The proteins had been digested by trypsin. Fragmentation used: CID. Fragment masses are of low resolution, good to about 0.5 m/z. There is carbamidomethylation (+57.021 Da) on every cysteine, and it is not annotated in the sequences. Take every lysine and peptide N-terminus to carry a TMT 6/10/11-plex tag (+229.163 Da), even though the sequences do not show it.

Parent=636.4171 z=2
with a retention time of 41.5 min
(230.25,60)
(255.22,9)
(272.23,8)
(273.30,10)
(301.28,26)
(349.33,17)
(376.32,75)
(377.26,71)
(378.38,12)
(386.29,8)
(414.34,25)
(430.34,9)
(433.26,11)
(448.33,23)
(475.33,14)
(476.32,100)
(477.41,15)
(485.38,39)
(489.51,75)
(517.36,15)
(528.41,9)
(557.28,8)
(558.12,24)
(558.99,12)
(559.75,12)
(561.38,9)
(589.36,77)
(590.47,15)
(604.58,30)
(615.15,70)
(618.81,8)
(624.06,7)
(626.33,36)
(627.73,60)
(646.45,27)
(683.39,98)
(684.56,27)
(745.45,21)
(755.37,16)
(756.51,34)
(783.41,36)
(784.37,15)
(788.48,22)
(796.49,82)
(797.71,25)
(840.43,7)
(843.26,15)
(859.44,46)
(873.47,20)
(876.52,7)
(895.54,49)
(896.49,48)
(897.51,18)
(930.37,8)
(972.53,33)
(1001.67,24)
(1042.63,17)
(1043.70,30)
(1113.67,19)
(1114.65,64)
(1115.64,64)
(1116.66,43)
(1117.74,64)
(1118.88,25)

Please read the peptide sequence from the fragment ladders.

The precursor appears at m/z 636.4171 with charge 2+; its neutral mass is 1270.820 Da.

y ladder as read from the C-terminus, with water plus a proton (19.018) as the base:
y1 376.32: +357.30 = K(+229.16)
y2 489.51: +113.19 = L/I
y3 626.33: +136.82 = H
y4 683.39: +57.06 = G
y5 796.49: +113.10 = L/I
y6 895.54: +99.05 = V
What remains between the final y ion and the whole peptide (MH+)? 376.29 = F with the terminal +229.16

Beginning at a proton (1.007), read the b ions from the N-terminus:
b2 476.32: +475.31 = tentatively D + M, or F + V, or M(+15.99) + V, after taking off the terminal +229.16, order unknown
b3 589.36: +113.04 = L/I
b4 646.45: +57.09 = G
b5 783.41: +136.96 = H
Difference between MH+ less water and the last b ion: 470.41 = tentatively K(+229.16) + L/I, order unknown

FVIGHLK is the matched peptide, and its calculated mass is 1270.817 Da. Caveat: nothing in these steps tells L from I.

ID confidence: 0.99
Assignments: 349.33: a1 | 376.32: y1 | 448.33: a2 | 476.32: b2 | 477.41: b2 isotope | 489.51: y2 | 561.38: a3 | 589.36: b3 | 590.47: b3 isotope | 626.33: y3 | 627.73: parent-H2O++ | 646.45: b4 | 683.39: y4 | 684.56: y4 isotope | 783.41: b5 | 784.37: b5 isotope | 796.49: y5 | 895.54: y6